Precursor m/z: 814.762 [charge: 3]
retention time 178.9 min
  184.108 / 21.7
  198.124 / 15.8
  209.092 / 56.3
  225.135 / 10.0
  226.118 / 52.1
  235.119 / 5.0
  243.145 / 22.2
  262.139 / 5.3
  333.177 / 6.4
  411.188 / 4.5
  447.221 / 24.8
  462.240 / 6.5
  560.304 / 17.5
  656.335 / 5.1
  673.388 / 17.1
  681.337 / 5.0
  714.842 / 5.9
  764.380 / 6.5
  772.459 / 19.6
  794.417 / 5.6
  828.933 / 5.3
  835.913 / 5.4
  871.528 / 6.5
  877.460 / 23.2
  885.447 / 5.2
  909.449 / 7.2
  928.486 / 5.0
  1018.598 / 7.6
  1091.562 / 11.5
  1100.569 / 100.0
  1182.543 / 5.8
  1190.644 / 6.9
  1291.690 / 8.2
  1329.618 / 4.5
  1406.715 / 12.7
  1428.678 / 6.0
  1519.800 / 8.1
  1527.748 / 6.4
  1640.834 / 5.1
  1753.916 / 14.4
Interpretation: none found

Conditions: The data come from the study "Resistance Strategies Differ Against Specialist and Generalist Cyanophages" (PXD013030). The study examines how naturally resistant marine Synechococcus cyanobacteria resist infection by specialist and generalist cyanophages, and whether resistance acts outside the cell (blocking entry) or inside it (arrest during infection). Proteomics was run on cyanobacterial cultures infected with cyanophages, plus an uninfected culture. The sample: organism: Synechococcus; treatment: cyanophage infection. The proteins had been digested by trypsin. Spectra were recorded on Q Exactive using HCD fragmentation.